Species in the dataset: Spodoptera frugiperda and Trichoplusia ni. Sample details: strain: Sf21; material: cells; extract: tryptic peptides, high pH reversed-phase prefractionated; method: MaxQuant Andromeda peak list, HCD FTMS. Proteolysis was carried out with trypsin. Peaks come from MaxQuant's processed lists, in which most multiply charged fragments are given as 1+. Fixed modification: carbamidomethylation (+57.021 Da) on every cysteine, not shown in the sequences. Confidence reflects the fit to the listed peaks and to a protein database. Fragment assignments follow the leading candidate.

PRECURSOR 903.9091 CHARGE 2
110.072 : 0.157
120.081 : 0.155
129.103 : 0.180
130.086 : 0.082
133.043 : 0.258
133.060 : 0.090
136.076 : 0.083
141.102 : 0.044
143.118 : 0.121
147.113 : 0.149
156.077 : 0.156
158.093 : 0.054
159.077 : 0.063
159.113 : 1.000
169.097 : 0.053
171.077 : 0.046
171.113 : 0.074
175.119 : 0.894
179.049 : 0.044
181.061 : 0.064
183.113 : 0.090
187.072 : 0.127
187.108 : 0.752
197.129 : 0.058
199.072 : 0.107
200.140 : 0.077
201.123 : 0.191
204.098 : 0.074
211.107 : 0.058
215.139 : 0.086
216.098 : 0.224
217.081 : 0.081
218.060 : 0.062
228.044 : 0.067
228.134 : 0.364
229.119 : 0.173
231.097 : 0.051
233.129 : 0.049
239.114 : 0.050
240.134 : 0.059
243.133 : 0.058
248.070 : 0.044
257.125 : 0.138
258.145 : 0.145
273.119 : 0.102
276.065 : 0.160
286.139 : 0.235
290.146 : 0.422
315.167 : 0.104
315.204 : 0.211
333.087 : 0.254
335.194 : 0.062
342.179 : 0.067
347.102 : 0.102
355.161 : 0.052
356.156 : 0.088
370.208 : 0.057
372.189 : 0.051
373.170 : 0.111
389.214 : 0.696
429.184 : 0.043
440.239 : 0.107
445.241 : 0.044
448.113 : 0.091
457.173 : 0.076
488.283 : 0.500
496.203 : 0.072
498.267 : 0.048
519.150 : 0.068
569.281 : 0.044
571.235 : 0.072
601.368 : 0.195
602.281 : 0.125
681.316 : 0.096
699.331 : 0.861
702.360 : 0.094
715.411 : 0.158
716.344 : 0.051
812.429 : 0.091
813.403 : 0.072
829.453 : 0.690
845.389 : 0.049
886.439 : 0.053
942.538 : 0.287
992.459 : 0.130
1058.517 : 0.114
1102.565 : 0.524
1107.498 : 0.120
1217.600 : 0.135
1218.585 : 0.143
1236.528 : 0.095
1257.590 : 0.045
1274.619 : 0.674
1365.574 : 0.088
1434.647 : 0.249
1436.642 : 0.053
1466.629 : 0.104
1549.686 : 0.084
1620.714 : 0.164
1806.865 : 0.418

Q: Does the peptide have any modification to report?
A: None.

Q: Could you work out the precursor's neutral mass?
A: Result 1805.804 Da; calc: (m/z − 1.00728) × 2.

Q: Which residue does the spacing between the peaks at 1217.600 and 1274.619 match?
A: Between the peaks lies a gap of 57.019, matching glycine (G), for which the residue mass is 57.021.

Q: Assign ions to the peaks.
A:
  133.04 C(cam) immonium
  143.12 internal VA-CO
  158.09 y1-NH3
  159.08 internal AD-CO
  159.11 a2
  169.10 b2-H2O
  171.11 internal VA
  175.12 y1
  187.07 internal AD
  187.11 b2
  200.14 internal IN-CO
  218.06 internal CG
  228.13 internal IN
  240.13 b3-H2O
  248.07 internal DC-CO
  258.15 b3
  273.12 y2-NH3
  276.07 internal DC
  286.14 internal VAD
  290.15 y2
  333.09 internal DCG
  342.18 internal INN
  347.10 internal ADC
  355.16 b4-H2O
  372.19 y3-NH3
  373.17 b4
  389.21 y3
  448.11 internal DCGD
  488.28 y4
  601.37 y5
  715.41 y6
  812.43 y7-NH3
  829.45 y7
  942.54 y8
  1102.57 y9
  1217.60 y10
  1257.59 y11-NH3
  1274.62 y11
  1434.65 y12
  1549.69 y13
  1620.71 y14

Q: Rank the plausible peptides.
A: SVADCGDCINNLVVDR
Probability: 99%